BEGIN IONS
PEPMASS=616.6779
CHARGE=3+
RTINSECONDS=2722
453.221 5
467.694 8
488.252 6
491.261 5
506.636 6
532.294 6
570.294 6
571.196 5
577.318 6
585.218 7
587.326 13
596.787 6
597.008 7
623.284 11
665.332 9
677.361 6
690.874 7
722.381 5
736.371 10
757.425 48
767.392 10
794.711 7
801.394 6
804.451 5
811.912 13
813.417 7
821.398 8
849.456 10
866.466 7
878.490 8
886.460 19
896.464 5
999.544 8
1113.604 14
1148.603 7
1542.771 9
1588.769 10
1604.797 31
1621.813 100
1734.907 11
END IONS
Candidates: {"IIAATHQNLEGLVQQGR": 0.99}
Monoisotopic mass: 1847.0013 Da
Intensity explained: 59%
Bond coverage: 9 of 16
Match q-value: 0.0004
Neutral mass: 1847.012 Da
Stretches of unproven order: A3-Q7, Q14-R17
Fragment matches:
ion	m/z
y4	488.252
y5-17	570.294
y5	587.326
y7	757.425
y14-17(2+)	767.392
b8	849.456
y8	886.460
y9	999.544
y10	1113.604
b11	1148.603
y15-17	1604.797
y15	1621.813
y16	1734.907

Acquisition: Protease for the digest: trypsin. Acquisition instrument: timsTOF Pro.